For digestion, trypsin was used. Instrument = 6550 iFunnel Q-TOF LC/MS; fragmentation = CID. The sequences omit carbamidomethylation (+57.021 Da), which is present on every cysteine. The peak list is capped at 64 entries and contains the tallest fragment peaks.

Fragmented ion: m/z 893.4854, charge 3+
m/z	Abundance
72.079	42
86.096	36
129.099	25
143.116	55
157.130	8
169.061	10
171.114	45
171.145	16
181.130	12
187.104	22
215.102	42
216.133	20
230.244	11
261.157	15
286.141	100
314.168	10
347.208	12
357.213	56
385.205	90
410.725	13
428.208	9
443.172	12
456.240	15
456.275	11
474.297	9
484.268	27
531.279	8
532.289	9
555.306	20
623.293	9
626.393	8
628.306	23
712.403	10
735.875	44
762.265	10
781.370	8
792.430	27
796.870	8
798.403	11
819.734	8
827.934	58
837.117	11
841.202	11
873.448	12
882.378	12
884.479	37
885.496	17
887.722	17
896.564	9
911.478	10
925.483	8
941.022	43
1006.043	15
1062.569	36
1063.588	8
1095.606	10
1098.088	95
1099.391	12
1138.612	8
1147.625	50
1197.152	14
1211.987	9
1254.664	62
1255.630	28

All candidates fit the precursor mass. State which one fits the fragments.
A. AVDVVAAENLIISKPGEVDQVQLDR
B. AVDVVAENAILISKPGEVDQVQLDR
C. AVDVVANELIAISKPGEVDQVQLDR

Candidate C: AVDVVANELIAISKPGEVDQVQLDR. Matched b and y ions stand at 19 for A, 21 for B and 24 for C.

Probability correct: 99%
Marked peaks: 531.279 (y4+), 873.448 (y7+), 1255.630 (y11+), 628.306 (y11++), 735.875 (y13++), 792.430 (y14++), 827.934 (y15++), 884.479 (y16++), 941.022 (y17++), 1062.569 (y19++), 1098.088 (y20++), 1147.625 (y21++), 1197.152 (y22++), 1254.664 (y23++), 171.114 (b2+), 286.141 (b3+), 385.205 (b4+), 484.268 (b5+), 555.306 (b6+), 798.403 (b8+), 911.478 (b9+), 1095.606 (b11+), 712.403 (b14++), 1138.612 (b22++), 781.370 (b8-NH3+), 143.116 (a2+), 357.213 (a4+), 215.102 (internal-VD), 216.133 (internal-SK), 314.168 (internal-VDV), 72.079 (Imm-V), 86.096 (Imm-L/I)